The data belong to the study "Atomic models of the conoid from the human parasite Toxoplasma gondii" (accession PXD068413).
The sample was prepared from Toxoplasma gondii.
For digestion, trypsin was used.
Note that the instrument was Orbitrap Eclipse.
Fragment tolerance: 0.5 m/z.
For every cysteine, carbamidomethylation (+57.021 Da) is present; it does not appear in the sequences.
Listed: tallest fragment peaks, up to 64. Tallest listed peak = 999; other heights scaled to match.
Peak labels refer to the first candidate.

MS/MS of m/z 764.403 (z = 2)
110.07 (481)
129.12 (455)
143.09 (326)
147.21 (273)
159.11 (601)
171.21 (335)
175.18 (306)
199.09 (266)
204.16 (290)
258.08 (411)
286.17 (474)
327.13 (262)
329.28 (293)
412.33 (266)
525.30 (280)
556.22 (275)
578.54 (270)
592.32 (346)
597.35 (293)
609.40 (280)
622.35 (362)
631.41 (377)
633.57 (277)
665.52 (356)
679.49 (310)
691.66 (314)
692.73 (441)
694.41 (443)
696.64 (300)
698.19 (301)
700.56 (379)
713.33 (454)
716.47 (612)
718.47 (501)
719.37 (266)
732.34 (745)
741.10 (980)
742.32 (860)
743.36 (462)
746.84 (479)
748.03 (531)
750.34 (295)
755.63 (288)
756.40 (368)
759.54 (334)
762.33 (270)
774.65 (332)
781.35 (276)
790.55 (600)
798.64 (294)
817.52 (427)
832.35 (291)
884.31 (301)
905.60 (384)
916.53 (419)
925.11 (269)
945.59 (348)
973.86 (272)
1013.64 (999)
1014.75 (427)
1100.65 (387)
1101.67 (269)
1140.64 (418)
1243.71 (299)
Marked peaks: 147.21 y1 +K | 204.16 y2 +G | 631.41 y7 | 718.47 y8 +S | 817.52 y9 +V | 916.53 y10 +V | 1013.64 y11 +P | 1100.65 y12 +S | 679.49 y15++ +DAA | 171.21 b2 +AV | 286.17 b3 +D | 129.12 y1-H2O | 143.09 a2 | 329.28 a4 | 755.63 precursor-H2O++ | 719.37 y8 M+1 | 1014.75 y11 M+1 | 1101.67 y12 M+1
Leading candidate: AVDAASPVVSGELGAGK (confidence 99%)
Formula: C65H110N18O24
Theoretical neutral mass: 1526.7940 Da
Bonds covered: 10 of 16
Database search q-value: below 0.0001
Precursor neutral mass: 1526.791 Da